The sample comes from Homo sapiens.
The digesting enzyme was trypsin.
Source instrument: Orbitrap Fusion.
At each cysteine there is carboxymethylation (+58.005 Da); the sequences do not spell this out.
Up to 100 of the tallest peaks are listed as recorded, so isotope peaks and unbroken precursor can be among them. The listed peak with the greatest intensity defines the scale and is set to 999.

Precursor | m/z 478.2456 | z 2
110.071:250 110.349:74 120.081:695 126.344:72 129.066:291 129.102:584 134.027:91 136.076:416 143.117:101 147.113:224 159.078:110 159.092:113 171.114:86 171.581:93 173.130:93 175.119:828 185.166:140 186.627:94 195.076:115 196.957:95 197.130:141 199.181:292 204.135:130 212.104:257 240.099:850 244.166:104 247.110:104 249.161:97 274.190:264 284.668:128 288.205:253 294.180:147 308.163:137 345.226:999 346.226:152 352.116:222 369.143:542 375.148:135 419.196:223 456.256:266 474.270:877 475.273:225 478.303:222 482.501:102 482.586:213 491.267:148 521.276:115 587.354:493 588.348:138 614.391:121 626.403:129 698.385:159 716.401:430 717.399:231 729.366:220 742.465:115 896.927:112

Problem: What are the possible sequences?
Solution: [-17.0265]-QQELEAVR
Reliability: 0.99
Other possibilities: none

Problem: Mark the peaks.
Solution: internal AV-28 143.117, internal AV 171.114, y1 175.119, a2 212.104, b2 240.099, y2 274.190, y5^2 294.180, y3 345.226, y3 13C 346.226, b3-17 352.116, b3 369.143, y4-18 456.256, y4 474.270, y4 13C 475.273, y5 587.354, y6-18 698.385, y6 716.401, y6 13C 717.399

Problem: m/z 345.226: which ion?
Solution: At m/z 345.226: y3, corresponding to the last 3 residues (AVR), charge 1+.